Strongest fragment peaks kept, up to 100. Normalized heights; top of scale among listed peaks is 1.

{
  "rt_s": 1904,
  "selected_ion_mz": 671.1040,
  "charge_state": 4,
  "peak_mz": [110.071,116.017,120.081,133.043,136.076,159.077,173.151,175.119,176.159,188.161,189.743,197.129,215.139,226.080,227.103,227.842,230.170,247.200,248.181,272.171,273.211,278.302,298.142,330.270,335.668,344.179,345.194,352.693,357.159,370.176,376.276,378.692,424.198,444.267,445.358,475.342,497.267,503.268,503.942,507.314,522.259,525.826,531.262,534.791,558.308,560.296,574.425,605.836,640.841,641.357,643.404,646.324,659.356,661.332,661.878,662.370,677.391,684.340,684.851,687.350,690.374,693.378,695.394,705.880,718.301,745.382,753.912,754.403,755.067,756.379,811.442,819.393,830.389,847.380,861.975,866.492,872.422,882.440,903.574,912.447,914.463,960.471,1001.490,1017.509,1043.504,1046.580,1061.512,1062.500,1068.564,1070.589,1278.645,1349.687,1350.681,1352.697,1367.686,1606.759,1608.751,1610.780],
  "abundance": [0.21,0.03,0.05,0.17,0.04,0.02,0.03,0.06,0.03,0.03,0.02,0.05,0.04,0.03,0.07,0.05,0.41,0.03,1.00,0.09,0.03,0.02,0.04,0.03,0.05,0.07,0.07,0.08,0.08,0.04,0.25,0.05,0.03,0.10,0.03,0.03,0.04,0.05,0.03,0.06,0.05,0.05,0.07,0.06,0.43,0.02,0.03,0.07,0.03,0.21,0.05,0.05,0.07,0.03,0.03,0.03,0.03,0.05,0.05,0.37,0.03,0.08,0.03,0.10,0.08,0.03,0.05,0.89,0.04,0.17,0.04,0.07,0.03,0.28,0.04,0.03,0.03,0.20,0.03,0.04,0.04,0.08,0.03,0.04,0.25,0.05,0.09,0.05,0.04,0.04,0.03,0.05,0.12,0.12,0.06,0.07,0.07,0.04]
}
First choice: [+229.1629]-DVNEC[+57.0215]LTIPEAC[+57.0215]K[+229.1629]GEMK[+229.1629], 0.99
Modified residues: a TMT 6/10/11-plex tag on the N-terminus, carbamidomethylation on C5, carbamidomethylation on C12, a TMT 6/10/11-plex tag on K13 and a TMT 6/10/11-plex tag on K17 | Chemical formula: C105[13C]12H196N25[15N]3O36S3 | Share of listed intensity explained: 45% | Backbone bonds with an ion: 15 of 16 | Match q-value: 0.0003 | Taxon: Homo sapiens
Annotated peaks: [(754.403, "y9 2+"), (558.308, "b3"), (230.170, "whole tag"), (687.350, "b4"), (847.380, "b5"), (1043.504, "b7-H2O"), (376.276, "y1"), (641.357, "y7 2+"), (133.043, "Imm-C(cam)"), (705.880, "y8 2+"), (444.267, "b2"), (1061.512, "b7"), (693.378, "y4"), (960.471, "b6"), (605.836, "y6 2+"), (659.356, "a4"), (345.194, "b1"), (507.314, "y2"), (525.826, "y5 2+"), (503.268, "y9 3+")]

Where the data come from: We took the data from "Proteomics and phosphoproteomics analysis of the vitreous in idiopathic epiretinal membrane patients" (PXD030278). Origin (species): Homo sapiens. Sample details: material: vitreous humor. Proteins were cut into peptides with trypsin. The mass spectrometer used was Orbitrap Exploris 480, with HCD as the fragmentation method.